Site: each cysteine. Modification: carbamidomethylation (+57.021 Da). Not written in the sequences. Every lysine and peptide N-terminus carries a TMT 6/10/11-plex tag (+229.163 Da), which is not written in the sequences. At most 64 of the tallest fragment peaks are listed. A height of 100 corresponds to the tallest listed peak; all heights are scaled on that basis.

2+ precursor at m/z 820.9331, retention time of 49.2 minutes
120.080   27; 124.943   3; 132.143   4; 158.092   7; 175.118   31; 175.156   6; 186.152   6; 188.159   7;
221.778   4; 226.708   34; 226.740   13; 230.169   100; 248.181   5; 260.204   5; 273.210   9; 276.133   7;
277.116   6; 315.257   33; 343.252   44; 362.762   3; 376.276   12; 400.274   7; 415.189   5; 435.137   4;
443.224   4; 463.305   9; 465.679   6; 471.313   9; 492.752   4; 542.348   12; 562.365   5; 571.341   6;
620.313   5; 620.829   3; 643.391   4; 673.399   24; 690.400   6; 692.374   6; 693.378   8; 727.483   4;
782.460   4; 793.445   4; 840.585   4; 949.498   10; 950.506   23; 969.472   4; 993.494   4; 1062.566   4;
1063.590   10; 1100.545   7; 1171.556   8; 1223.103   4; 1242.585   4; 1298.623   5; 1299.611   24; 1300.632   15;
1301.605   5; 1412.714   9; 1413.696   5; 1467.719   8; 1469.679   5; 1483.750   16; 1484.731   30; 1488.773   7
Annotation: 120.080 imm F | 158.092 y1-17 | 175.118 y1 | 230.169 cleaved tag | 315.257 a1 | 343.252 b1 | 400.274 b2 | 415.189 y3-17 | 471.313 b3 | 542.348 b4 | 673.399 b5 | 692.374 y5 | 949.498 b7 | 1062.566 b8 | 1298.623 y11
Candidate: IGAAMFELFQER
How sure: 99%
Chemical formula: C72[13C]4H118N17[15N]O20S
Monoisotopic mass: 1639.8595 Da
Bond coverage: 8 of 11
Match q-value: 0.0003
Order not fixed by the main ion series: F6-E7, F9-E11

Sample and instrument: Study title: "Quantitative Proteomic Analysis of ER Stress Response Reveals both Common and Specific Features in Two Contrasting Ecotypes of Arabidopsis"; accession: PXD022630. Source species: Arabidopsis thaliana. Sample conditions: material: whole seedlings. Digestion was done with trypsin. Instrument used: Q Exactive. Fragmentation used: HCD.